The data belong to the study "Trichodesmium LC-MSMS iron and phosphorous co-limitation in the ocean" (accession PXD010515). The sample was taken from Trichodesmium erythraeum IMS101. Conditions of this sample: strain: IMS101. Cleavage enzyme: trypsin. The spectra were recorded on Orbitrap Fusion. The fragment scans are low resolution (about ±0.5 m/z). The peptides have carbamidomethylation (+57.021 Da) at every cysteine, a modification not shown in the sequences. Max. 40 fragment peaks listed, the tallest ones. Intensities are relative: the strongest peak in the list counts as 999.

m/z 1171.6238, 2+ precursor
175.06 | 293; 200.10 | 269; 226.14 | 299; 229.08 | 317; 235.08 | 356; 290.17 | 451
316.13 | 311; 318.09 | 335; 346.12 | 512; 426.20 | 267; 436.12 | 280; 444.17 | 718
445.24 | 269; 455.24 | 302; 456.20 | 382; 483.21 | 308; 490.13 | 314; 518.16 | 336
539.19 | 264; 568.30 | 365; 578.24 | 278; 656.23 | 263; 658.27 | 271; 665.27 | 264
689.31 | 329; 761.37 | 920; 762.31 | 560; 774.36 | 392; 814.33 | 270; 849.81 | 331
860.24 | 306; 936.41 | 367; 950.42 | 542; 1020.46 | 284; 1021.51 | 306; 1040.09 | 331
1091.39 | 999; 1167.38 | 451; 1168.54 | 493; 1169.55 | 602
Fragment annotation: y4 (444.17) | y7 (689.31) | b2 (200.10) | b4 (426.20) | b6 (568.30) | y4 iso1 (445.24)
Best hit: AQLLAAVIEAQGM(+15.99)NNLSSAPLSK
Match confidence: weak, 60%
Not ruled out: another sequence or form [weak, 40%]
Neutral mass: 2341.233 Da